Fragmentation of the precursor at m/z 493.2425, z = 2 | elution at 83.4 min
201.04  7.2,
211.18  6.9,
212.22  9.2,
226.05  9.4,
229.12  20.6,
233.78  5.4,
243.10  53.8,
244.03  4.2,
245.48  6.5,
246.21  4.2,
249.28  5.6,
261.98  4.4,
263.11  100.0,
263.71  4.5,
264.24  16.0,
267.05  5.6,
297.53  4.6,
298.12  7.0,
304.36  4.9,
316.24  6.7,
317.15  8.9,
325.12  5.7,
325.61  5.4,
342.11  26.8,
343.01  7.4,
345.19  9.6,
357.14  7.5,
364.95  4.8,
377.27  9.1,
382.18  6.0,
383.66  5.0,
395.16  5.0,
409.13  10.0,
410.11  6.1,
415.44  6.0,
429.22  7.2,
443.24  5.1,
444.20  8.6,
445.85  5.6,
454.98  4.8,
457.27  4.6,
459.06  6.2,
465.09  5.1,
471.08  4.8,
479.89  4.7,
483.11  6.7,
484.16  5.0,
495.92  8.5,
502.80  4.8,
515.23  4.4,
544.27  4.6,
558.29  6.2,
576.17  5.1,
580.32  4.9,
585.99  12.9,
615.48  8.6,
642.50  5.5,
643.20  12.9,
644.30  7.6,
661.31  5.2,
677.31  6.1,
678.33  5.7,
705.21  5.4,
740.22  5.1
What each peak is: 263.11 = y(2), 243.10 = b(2), 342.11 = b(3), 429.22 = b(4), 226.05 = b(2)-NH3, 325.12 = b(3)-NH3, 558.29 = b(5)-H2O
Sequences that fit:
  NQVSFFPF	98%
PTMs: none | Matched intensity: 35% | Cleavages seen: 4 of 7 | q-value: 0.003 | Specificity: one end was not made by the enzyme

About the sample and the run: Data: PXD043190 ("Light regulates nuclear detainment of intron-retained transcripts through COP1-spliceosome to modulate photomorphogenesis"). The sample material stems from Arabidopsis thaliana. Sample details: genotype: DCS5 overexpression (YFP tag); treatment: immunoprecipitation bait DCS5 (YFP tag). Protease: trypsin. Fragmentation was carried out by HCD, with Orbitrap Fusion as the instrument. Fragments were measured at unit resolution, so match them within 0.5 m/z.